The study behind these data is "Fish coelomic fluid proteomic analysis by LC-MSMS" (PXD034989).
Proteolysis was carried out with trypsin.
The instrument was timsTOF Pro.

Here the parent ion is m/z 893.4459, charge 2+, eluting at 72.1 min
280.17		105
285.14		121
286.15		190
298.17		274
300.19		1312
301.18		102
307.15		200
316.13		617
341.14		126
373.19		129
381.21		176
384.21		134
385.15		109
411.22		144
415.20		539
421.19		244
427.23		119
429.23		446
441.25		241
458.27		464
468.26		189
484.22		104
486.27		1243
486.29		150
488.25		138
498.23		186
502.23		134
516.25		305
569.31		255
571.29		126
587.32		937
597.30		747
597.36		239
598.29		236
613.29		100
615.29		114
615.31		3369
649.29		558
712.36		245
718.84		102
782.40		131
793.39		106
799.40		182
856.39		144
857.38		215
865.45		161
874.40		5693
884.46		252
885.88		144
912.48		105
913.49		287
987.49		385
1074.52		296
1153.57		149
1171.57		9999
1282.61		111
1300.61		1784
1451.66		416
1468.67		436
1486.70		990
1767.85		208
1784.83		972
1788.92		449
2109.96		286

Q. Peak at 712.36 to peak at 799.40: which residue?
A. A gap of 87.04 fits serine (S), residue mass 87.03.

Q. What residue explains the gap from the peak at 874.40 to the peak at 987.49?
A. A difference of 113.09 is observed; it matches leucine or isoleucine (L/I), residue mass 113.08.

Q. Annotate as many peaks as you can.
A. 307.15: y2, 421.19: y3, 649.29: y5, 874.40: y7, 987.49: y8, 1074.52: y9, 1171.57: y10, 1300.61: y11, 1486.70: y12, 793.39: y13^2+, 300.19: b3, 486.27: b4, 615.31: b5, 712.36: b6, 799.40: b7, 912.48: b8, 856.39: y7-18, 857.38: y7-17, 1153.57: y10-18, 1282.61: y11-18, 1468.67: y12-18, 468.26: b4-18, 597.30: b5-18, 458.27: a4, 587.32: a5, 280.17: int. PSI-18, 286.15: int. VW, 298.17: int. PSI, 316.13: int. WE, 341.14: int. PQD, 415.20: int. VWE

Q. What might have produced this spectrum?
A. SLVWEPSIPQDINC(cam)K - 0.99

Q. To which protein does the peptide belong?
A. Complement component C6 (LOC113039134, A0A6P6IYH3, Carassius auratus), residues 1071 to 1085; number of other genes with the same peptide: 1.